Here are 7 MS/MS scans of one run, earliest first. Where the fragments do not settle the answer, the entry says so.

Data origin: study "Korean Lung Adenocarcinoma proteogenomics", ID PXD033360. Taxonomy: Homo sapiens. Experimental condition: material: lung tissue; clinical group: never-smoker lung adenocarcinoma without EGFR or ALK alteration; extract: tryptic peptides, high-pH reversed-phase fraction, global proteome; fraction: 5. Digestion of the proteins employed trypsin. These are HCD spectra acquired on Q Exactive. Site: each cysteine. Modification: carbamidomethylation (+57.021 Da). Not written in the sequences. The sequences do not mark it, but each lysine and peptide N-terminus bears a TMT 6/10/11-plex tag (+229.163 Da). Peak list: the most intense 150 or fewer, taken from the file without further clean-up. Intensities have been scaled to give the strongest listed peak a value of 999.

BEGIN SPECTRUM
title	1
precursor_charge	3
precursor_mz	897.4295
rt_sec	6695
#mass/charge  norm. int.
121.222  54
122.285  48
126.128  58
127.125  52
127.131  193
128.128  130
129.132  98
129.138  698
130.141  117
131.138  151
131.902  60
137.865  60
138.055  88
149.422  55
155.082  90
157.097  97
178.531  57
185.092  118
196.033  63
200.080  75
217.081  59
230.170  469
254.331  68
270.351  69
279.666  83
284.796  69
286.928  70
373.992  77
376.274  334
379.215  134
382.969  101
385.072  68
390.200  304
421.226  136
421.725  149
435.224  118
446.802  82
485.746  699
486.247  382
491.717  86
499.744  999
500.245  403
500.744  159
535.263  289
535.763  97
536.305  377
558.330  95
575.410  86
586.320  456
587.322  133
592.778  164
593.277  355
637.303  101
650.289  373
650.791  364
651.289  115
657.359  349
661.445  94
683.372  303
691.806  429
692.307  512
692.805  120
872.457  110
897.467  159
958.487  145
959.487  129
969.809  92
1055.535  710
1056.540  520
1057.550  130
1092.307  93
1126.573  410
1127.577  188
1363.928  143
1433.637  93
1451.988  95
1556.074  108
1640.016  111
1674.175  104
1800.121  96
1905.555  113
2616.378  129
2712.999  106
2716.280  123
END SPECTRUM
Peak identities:
| m/z | ion |
|---|---|
| 376.274 | y1+ |
| 536.305 | y2+ |
| 683.372 | y3+ |
| 958.487 | y6+ |
| 1055.535 | y7+ |
| 1126.573 | y8+ |
| 390.200 | b1+ |
| 586.320 | b3+ |
| 657.359 | b4+ |
| 558.330 | a3+ |
| 230.170 | whole tag |
| 126.128 | reporter |
| 127.125 | reporter |
| 127.131 | reporter |
| 128.128 | reporter |
| 129.132 | reporter |
| 129.138 | reporter |
| 130.141 | reporter |
| 131.138 | reporter |
| 587.322 | b3+ isotope |
| 959.487 | y6+ isotope |
| 1056.540 | y7+ isotope |
| 1057.550 | y7+ 2nd isotope |
| 1127.577 | y8+ isotope |
First choice: CPVAM[Oxidation]EEADDTVAPSSTFCK with an M+1 precursor, probability 0.90

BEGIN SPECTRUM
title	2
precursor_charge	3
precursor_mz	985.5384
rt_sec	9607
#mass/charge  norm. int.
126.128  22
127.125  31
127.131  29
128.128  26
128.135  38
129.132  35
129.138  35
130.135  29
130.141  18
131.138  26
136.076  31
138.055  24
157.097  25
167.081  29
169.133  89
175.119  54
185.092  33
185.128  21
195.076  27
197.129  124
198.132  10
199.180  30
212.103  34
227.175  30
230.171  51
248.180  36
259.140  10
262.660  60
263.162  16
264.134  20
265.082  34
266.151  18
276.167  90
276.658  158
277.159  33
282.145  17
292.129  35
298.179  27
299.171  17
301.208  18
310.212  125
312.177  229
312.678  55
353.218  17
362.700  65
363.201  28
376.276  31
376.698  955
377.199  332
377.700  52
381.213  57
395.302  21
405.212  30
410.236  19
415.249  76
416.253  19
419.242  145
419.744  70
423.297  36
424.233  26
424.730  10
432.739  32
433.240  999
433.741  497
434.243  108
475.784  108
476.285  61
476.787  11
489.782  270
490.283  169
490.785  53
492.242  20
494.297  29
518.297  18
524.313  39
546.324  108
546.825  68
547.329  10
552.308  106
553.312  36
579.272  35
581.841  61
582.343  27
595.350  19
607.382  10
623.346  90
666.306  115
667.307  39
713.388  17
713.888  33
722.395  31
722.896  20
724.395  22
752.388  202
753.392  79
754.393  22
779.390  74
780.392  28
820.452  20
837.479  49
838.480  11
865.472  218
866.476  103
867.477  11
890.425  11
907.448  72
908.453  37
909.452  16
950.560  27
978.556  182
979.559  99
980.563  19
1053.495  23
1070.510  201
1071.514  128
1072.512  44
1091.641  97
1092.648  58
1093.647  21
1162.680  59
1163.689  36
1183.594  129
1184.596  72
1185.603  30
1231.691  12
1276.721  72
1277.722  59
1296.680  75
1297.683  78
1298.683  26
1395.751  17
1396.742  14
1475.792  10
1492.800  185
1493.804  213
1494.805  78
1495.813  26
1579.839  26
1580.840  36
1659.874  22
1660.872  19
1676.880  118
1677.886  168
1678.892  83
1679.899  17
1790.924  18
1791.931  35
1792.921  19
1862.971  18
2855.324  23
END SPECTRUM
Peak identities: no ion series assigned
First choice: unassigned

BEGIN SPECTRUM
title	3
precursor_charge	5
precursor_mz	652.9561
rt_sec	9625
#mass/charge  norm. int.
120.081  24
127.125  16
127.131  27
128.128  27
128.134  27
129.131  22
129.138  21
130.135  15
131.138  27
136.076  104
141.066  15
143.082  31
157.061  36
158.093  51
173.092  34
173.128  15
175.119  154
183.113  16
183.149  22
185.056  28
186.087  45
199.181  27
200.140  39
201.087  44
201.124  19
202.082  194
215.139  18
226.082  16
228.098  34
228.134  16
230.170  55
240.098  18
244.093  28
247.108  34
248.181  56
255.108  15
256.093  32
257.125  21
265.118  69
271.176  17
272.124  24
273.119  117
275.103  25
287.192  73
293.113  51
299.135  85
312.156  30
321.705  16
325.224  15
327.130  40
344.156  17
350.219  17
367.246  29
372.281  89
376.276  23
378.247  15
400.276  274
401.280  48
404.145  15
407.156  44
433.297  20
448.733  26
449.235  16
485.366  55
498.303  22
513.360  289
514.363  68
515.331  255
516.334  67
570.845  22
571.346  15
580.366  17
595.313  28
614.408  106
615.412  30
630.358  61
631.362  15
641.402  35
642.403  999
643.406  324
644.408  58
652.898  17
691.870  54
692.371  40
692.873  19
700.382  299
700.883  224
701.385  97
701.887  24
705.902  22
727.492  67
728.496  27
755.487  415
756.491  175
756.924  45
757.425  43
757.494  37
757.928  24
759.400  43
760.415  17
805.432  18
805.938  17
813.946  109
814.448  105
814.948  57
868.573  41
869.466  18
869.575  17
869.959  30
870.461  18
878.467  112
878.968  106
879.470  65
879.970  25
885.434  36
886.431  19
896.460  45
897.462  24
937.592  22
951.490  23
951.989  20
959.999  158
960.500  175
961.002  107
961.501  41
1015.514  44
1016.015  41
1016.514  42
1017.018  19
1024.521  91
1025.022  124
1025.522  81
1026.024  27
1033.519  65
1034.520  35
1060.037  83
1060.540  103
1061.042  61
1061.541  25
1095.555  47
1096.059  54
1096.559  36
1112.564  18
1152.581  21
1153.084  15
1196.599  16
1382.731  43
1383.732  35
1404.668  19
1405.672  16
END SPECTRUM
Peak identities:
| m/z | ion |
|---|---|
| 175.119 | y1+ |
| 515.331 | y4+ |
| 630.358 | y5+ |
| 759.400 | y6+ |
| 896.460 | y7+ |
| 448.733 | y7++ |
| 1033.519 | y8+ |
| 595.313 | y9++ |
| 700.382 | y11++ |
| 756.924 | y12++ |
| 813.946 | y13++ |
| 878.467 | y14++ |
| 959.999 | y15++ |
| 1024.521 | y16++ |
| 1060.037 | y17++ |
| 1095.555 | y18++ |
| 1152.581 | y19++ |
| 287.192 | b1+ |
| 400.276 | b2+ |
| 513.360 | b3+ |
| 642.403 | b4+ |
| 755.487 | b5+ |
| 868.573 | b6+ |
| 158.093 | y1-NH3+ |
| 271.176 | y2-NH3+ |
| 498.303 | y4-NH3+ |
| 1015.514 | y8-H2O+ |
| 1382.731 | y11-NH3+ |
| 691.870 | y11-NH3++ |
| 805.432 | y13-NH3++ |
| 869.466 | y14-H2O++ |
| 869.959 | y14-NH3++ |
| 951.490 | y15-NH3++ |
| 937.592 | b7-H2O+ |
| 372.281 | a2+ |
| 485.366 | a3+ |
| 614.408 | a4+ |
| 727.492 | a5+ |
| 143.082 | internal AA |
| 173.092 | internal AE-CO |
| 173.128 | internal IS-CO |
| 183.113 | internal IS-H2O |
| 186.087 | internal NA |
| 200.140 | internal NI-CO |
| 201.087 | internal AE |
| 201.124 | internal IS |
| 202.082 | internal SN |
| 226.082 | internal EN-H2O |
| 228.134 | internal NI |
| 244.093 | internal EN |
| 255.108 | internal SNA-H2O |
| 257.125 | internal NAA |
| 265.118 | internal EY-CO |
| 272.124 | internal AAE |
| 273.119 | internal SNA |
| 275.103 | internal EY-H2O |
| 293.113 | internal EY |
| 344.156 | internal SNAA |
| 367.246 | internal PIR |
| 407.156 | internal YEN |
| 136.076 | imm Y |
| 230.170 | whole tag |
| 127.125 | reporter |
| 127.131 | reporter |
| 128.128 | reporter |
| 128.134 | reporter |
| 129.131 | reporter |
| 129.138 | reporter |
| 130.135 | reporter |
| 131.138 | reporter |
| 401.280 | b2+ isotope |
| 449.235 | y7++ isotope |
| 514.363 | b3+ isotope |
| 516.334 | y4+ isotope |
| 615.412 | a4+ isotope |
| 631.362 | y5+ isotope |
| 643.406 | b4+ isotope |
| 644.408 | b4+ 2nd isotope |
| 692.371 | y11-NH3++ isotope |
| 692.873 | y11-NH3++ 2nd isotope |
| 700.883 | y11++ isotope |
| 701.385 | y11++ 2nd isotope |
| 701.887 | y11++ 3rd isotope |
| 728.496 | a5+ isotope |
| 756.491 | b5+ isotope |
| 757.425 | y12++ isotope |
| 757.494 | b5+ 2nd isotope |
| 757.928 | y12++ 2nd isotope |
| 805.938 | y13-NH3++ isotope |
| 814.448 | y13++ isotope |
| 814.948 | y13++ 2nd isotope |
| 869.575 | b6+ isotope |
| 870.461 | y14-NH3++ isotope |
| 878.968 | y14++ isotope |
| 879.470 | y14++ 2nd isotope |
| 879.970 | y14++ 3rd isotope |
| 897.462 | y7+ isotope |
| 951.989 | y15-NH3++ isotope |
| 960.500 | y15++ isotope |
| 961.002 | y15++ 2nd isotope |
| 961.501 | y15++ 3rd isotope |
| 1016.514 | y8-H2O+ isotope |
| 1025.022 | y16++ isotope |
| 1025.522 | y16++ 2nd isotope |
| 1026.024 | y16++ 3rd isotope |
| 1034.520 | y8+ isotope |
| 1060.540 | y17++ isotope |
| 1061.042 | y17++ 2nd isotope |
| 1061.541 | y17++ 3rd isotope |
| 1096.059 | y18++ isotope |
| 1096.559 | y18++ 2nd isotope |
| 1153.084 | y19++ isotope |
| 1383.732 | y11-NH3+ isotope |
First choice: GLIEIISNAAEYENIPIRHHEDNLLR with an M+2 precursor, probability 0.99

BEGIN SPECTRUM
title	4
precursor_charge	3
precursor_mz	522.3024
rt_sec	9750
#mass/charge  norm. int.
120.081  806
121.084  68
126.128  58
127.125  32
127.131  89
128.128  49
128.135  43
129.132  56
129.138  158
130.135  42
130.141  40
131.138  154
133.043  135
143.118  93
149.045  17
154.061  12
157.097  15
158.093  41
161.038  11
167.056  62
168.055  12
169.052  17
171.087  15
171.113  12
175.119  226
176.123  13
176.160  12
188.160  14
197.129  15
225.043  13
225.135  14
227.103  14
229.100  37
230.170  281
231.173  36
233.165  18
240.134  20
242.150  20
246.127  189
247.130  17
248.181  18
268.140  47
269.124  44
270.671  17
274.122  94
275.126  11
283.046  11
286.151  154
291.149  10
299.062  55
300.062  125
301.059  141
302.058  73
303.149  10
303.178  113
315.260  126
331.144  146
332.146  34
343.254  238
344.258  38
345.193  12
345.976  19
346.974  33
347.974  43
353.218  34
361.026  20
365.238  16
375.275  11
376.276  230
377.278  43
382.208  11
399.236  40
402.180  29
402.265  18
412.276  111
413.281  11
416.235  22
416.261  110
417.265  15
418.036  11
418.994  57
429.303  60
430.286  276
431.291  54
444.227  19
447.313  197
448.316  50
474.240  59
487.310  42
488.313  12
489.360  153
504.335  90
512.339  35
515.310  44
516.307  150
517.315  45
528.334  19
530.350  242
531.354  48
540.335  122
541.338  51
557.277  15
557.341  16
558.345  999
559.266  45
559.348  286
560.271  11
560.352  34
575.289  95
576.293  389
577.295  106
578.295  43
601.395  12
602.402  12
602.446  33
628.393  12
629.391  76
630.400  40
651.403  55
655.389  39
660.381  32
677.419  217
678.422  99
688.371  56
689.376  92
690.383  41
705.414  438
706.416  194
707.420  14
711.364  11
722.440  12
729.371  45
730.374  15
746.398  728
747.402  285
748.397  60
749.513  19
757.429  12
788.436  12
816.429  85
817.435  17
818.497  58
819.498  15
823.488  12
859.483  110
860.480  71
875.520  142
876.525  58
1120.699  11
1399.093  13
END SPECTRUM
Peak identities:
| m/z | ion |
|---|---|
| 175.119 | y1+ |
| 303.178 | y2+ |
| 416.261 | y3+ |
| 576.293 | y4+ |
| 689.376 | y5+ |
| 345.193 | y5++ |
| 746.398 | y6+ |
| 859.483 | y7+ |
| 343.254 | b1+ |
| 430.286 | b2+ |
| 558.345 | b3+ |
| 705.414 | b4+ |
| 818.497 | b5+ |
| 875.520 | b6+ |
| 158.093 | y1-NH3+ |
| 286.151 | y2-NH3+ |
| 399.236 | y3-NH3+ |
| 559.266 | y4-NH3+ |
| 729.371 | y6-NH3+ |
| 412.276 | b2-H2O+ |
| 540.335 | b3-H2O+ |
| 315.260 | a1+ |
| 530.350 | a3+ |
| 677.419 | a4+ |
| 143.118 | internal LG-CO |
| 171.113 | internal LG |
| 242.150 | internal IQ |
| 246.127 | internal IC-CO |
| 274.122 | internal IC |
| 331.144 | internal GIC |
| 402.180 | internal CIQ |
| 444.227 | internal LGIC |
| 120.081 | imm F |
| 133.043 | imm C(cam) |
| 230.170 | whole tag |
| 126.128 | reporter |
| 127.125 | reporter |
| 127.131 | reporter |
| 128.128 | reporter |
| 128.135 | reporter |
| 129.132 | reporter |
| 129.138 | reporter |
| 130.135 | reporter |
| 130.141 | reporter |
| 131.138 | reporter |
| 121.084 | imm F isotope |
| 176.123 | y1+ isotope |
| 231.173 | whole tag isotope |
| 247.130 | internal IC-CO isotope |
| 275.126 | internal IC isotope |
| 332.146 | internal GIC isotope |
| 344.258 | b1+ isotope |
| 413.281 | b2-H2O+ isotope |
| 417.265 | y3+ isotope |
| 431.291 | b2+ isotope |
| 531.354 | a3+ isotope |
| 541.338 | b3-H2O+ isotope |
| 559.348 | b3+ isotope |
| 560.271 | y4-NH3+ isotope |
| 560.352 | b3+ 2nd isotope |
| 577.295 | y4+ isotope |
| 578.295 | y4+ 2nd isotope |
| 678.422 | a4+ isotope |
| 690.383 | y5+ isotope |
| 706.416 | b4+ isotope |
| 707.420 | b4+ 2nd isotope |
| 730.374 | y6-NH3+ isotope |
| 747.402 | y6+ isotope |
| 819.498 | b5+ isotope |
| 860.480 | y7+ isotope |
| 876.525 | b6+ isotope |
First choice: ISQFLGICIQR with an M+1 precursor, probability 0.99

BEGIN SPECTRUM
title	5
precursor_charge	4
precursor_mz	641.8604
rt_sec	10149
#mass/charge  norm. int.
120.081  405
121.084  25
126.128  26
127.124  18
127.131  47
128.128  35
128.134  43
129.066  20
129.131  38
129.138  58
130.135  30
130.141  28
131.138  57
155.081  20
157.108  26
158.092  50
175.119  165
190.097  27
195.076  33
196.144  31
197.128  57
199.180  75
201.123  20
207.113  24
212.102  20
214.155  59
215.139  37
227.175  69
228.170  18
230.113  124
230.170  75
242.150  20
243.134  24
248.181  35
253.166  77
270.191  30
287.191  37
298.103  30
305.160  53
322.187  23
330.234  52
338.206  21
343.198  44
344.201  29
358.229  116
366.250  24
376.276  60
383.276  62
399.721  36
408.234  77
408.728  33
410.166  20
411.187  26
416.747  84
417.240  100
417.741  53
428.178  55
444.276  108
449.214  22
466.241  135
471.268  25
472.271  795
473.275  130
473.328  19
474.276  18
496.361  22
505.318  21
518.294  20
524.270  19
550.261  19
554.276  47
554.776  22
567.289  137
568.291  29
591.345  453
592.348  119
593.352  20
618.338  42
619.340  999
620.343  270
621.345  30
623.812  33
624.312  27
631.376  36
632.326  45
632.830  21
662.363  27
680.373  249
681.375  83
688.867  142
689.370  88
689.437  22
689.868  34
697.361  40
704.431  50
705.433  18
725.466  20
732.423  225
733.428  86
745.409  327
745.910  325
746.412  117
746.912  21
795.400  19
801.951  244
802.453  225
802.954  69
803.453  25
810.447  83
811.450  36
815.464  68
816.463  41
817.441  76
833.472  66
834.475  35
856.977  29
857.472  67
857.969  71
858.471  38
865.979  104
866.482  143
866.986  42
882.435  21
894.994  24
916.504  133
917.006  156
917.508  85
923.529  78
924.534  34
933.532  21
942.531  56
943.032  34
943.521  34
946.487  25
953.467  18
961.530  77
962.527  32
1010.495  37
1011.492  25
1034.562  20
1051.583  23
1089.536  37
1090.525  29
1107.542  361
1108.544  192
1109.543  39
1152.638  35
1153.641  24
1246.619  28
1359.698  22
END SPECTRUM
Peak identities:
| m/z | ion |
|---|---|
| 175.119 | y1+ |
| 322.187 | y2+ |
| 466.241 | y4+ |
| 567.289 | y5+ |
| 680.373 | y6+ |
| 795.400 | y7+ |
| 882.435 | y8+ |
| 953.467 | y9+ |
| 1010.495 | y10+ |
| 1107.542 | y11+ |
| 554.276 | y11++ |
| 632.326 | y12++ |
| 688.867 | y13++ |
| 745.409 | y14++ |
| 801.951 | y15++ |
| 865.979 | y16++ |
| 916.504 | y17++ |
| 287.191 | b1+ |
| 358.229 | b2+ |
| 472.271 | b3+ |
| 619.340 | b4+ |
| 732.423 | b5+ |
| 833.472 | b6+ |
| 961.530 | b7+ |
| 942.531 | b16++ |
| 157.108 | y1-H2O+ |
| 158.092 | y1-NH3+ |
| 305.160 | y2-NH3+ |
| 449.214 | y4-NH3+ |
| 550.261 | y5-NH3+ |
| 662.363 | y6-H2O+ |
| 1089.536 | y11-H2O+ |
| 1090.525 | y11-NH3+ |
| 1246.619 | y12-NH3+ |
| 623.812 | y12-NH3++ |
| 1359.698 | y13-NH3+ |
| 856.977 | y16-H2O++ |
| 857.472 | y16-NH3++ |
| 815.464 | b6-H2O+ |
| 943.521 | b7-H2O+ |
| 933.532 | b16-H2O++ |
| 330.234 | a2+ |
| 444.276 | a3+ |
| 591.345 | a4+ |
| 704.431 | a5+ |
| 129.066 | internal GA |
| 155.081 | internal PG |
| 197.128 | internal LT-H2O |
| 199.180 | internal IL-CO |
| 212.102 | internal TQ-H2O |
| 214.155 | internal QI-CO |
| 215.139 | internal LT |
| 227.175 | internal IL |
| 230.113 | internal TQ |
| 242.150 | internal QI |
| 270.191 | internal LR |
| 343.198 | internal LTQ |
| 383.276 | internal LLR |
| 428.178 | internal PGASD |
| 496.361 | internal ILLR |
| 120.081 | imm F |
| 230.170 | whole tag |
| 126.128 | reporter |
| 127.124 | reporter |
| 127.131 | reporter |
| 128.128 | reporter |
| 128.134 | reporter |
| 129.131 | reporter |
| 129.138 | reporter |
| 130.135 | reporter |
| 130.141 | reporter |
| 131.138 | reporter |
| 121.084 | imm F isotope |
| 473.275 | b3+ isotope |
| 474.276 | b3+ 2nd isotope |
| 554.776 | y11++ isotope |
| 568.291 | y5+ isotope |
| 592.348 | a4+ isotope |
| 593.352 | a4+ 2nd isotope |
| 620.343 | b4+ isotope |
| 621.345 | b4+ 2nd isotope |
| 624.312 | y12-NH3++ isotope |
| 632.830 | y12++ isotope |
| 681.375 | y6+ isotope |
| 689.370 | y13++ isotope |
| 689.868 | y13++ 2nd isotope |
| 705.433 | a5+ isotope |
| 733.428 | b5+ isotope |
| 745.910 | y14++ isotope |
| 746.412 | y14++ 2nd isotope |
| 746.912 | y14++ 3rd isotope |
| 802.453 | y15++ isotope |
| 802.954 | y15++ 2nd isotope |
| 803.453 | y15++ 3rd isotope |
| 816.463 | b6-H2O+ isotope |
| 834.475 | b6+ isotope |
| 857.969 | y16-NH3++ isotope |
| 858.471 | y16-NH3++ 2nd isotope |
| 866.482 | y16++ isotope |
| 866.986 | y16++ 2nd isotope |
| 917.006 | y17++ isotope |
| 917.508 | y17++ 2nd isotope |
| 943.032 | b16++ isotope |
| 962.527 | b7+ isotope |
| 1011.492 | y10+ isotope |
| 1108.544 | y11+ isotope |
| 1109.543 | y11+ 2nd isotope |
First choice: GANFLTQILLRPGASDLTGSFR with an M+1 precursor, probability 0.99

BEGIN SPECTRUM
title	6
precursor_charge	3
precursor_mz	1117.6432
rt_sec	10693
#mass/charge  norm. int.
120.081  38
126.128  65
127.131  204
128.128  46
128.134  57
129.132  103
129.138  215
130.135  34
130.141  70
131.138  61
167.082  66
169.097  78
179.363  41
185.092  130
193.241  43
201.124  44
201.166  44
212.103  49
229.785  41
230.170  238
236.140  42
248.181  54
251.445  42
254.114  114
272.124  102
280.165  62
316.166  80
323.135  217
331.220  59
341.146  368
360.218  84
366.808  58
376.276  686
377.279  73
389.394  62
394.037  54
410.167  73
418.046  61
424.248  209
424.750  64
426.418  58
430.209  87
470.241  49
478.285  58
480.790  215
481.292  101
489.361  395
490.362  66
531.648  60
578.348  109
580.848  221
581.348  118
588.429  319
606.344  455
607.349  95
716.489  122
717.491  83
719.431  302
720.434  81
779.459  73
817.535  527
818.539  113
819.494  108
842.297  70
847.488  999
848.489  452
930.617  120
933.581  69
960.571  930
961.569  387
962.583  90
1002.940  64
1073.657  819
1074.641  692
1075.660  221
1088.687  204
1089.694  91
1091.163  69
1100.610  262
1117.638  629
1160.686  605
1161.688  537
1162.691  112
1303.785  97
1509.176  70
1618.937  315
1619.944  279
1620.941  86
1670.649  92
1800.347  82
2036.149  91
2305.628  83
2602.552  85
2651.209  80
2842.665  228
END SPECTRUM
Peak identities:
| m/z | ion |
|---|---|
| 376.276 | y1+ |
| 489.361 | y2+ |
| 588.429 | y3+ |
| 716.489 | y4+ |
| 817.535 | y5+ |
| 930.617 | y6+ |
| 1088.687 | y8+ |
| 1303.785 | y10+ |
| 1618.937 | y13+ |
| 331.220 | b1+ |
| 478.285 | b2+ |
| 606.344 | b3+ |
| 719.431 | b4+ |
| 847.488 | b5+ |
| 960.571 | b6+ |
| 1073.657 | b7+ |
| 1160.686 | b8+ |
| 578.348 | a3+ |
| 819.494 | a5+ |
| 167.082 | internal SP-H2O |
| 169.097 | internal PA |
| 185.092 | internal SP |
| 201.124 | internal LS |
| 254.114 | internal SPS-H2O |
| 272.124 | internal SPS |
| 316.166 | internal PAF |
| 430.209 | internal PAFN |
| 120.081 | imm F |
| 230.170 | whole tag |
| 126.128 | reporter |
| 127.131 | reporter |
| 128.128 | reporter |
| 128.134 | reporter |
| 129.132 | reporter |
| 129.138 | reporter |
| 130.135 | reporter |
| 130.141 | reporter |
| 131.138 | reporter |
| 377.279 | y1+ isotope |
| 490.362 | y2+ isotope |
| 607.349 | b3+ isotope |
| 717.491 | y4+ isotope |
| 720.434 | b4+ isotope |
| 818.539 | y5+ isotope |
| 848.489 | b5+ isotope |
| 961.569 | b6+ isotope |
| 1089.694 | y8+ isotope |
| 1161.688 | b8+ isotope |
| 1162.691 | b8+ 2nd isotope |
| 1619.944 | y13+ isotope |
| 1620.941 | y13+ 2nd isotope |
First choice: TFQLQLLSPSSSIVPAFNTGTITQVIK with an M+2 precursor, probability 0.99

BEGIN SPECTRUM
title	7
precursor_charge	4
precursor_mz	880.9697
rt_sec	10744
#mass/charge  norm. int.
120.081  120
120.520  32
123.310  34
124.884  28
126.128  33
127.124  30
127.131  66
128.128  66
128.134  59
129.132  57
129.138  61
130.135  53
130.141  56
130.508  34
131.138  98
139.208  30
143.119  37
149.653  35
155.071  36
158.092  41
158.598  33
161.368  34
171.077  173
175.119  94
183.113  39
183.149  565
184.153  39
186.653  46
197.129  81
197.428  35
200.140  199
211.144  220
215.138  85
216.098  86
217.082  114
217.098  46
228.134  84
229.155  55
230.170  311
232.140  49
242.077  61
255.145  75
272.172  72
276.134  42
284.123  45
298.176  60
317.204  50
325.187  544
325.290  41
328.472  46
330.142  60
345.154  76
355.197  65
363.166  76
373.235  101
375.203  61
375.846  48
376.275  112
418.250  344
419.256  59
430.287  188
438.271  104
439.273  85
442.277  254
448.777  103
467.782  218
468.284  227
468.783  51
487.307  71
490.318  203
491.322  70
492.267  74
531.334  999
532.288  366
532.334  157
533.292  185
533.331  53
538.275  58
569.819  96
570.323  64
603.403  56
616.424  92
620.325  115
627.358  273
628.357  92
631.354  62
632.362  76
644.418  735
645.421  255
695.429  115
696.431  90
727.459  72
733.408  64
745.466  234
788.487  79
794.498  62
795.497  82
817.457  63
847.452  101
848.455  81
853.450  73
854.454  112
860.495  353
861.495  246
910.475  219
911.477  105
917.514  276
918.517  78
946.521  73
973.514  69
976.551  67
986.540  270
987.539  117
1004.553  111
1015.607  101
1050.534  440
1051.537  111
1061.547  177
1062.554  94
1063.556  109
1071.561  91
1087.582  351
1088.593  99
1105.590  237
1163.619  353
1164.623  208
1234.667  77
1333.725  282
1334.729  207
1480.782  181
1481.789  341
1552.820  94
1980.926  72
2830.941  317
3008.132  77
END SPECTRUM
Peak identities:
| m/z | ion |
|---|---|
| 175.119 | y1+ |
| 232.140 | y2+ |
| 442.277 | y4+ |
| 627.358 | y6+ |
| 853.450 | y8+ |
| 910.475 | y9+ |
| 317.204 | b1+ |
| 418.250 | b2+ |
| 531.334 | b3+ |
| 644.418 | b4+ |
| 745.466 | b5+ |
| 860.495 | b6+ |
| 917.514 | b7+ |
| 1004.553 | b8+ |
| 1105.590 | b9+ |
| 158.092 | y1-NH3+ |
| 1050.534 | y11-CH4SO+ |
| 1163.619 | y12-CH4SO+ |
| 1333.725 | y14-CH4SO+ |
| 1480.782 | y15-CH4SO+ |
| 727.459 | b5-H2O+ |
| 986.540 | b8-H2O+ |
| 1087.582 | b9-H2O+ |
| 616.424 | a4+ |
| 976.551 | a8+ |
| 276.134 | internal AFG |
| 284.123 | internal GPE |
| 325.187 | internal PIN |
| 345.154 | internal FNT-H2O |
| 363.166 | internal FNT |
| 375.203 | internal NLF |
| 438.271 | internal PINL |
| 120.081 | imm F |
| 230.170 | whole tag |
| 126.128 | reporter |
| 127.124 | reporter |
| 127.131 | reporter |
| 128.128 | reporter |
| 128.134 | reporter |
| 129.132 | reporter |
| 129.138 | reporter |
| 130.135 | reporter |
| 130.141 | reporter |
| 131.138 | reporter |
| 419.256 | b2+ isotope |
| 532.334 | b3+ isotope |
| 628.357 | y6+ isotope |
| 645.421 | b4+ isotope |
| 854.454 | y8+ isotope |
| 861.495 | b6+ isotope |
| 911.477 | y9+ isotope |
| 918.517 | b7+ isotope |
| 987.539 | b8-H2O+ isotope |
| 1051.537 | y11-CH4SO+ isotope |
| 1088.593 | b9-H2O+ isotope |
| 1164.623 | y12-CH4SO+ isotope |
| 1334.729 | y14-CH4SO+ isotope |
| 1481.789 | y15-CH4SO+ isotope |
First choice: STLITDGSTPINLFNTAFGLLGM[Oxidation]GPEGQPLGR with an M+1 precursor, probability 0.80; else anything else, probability 0.20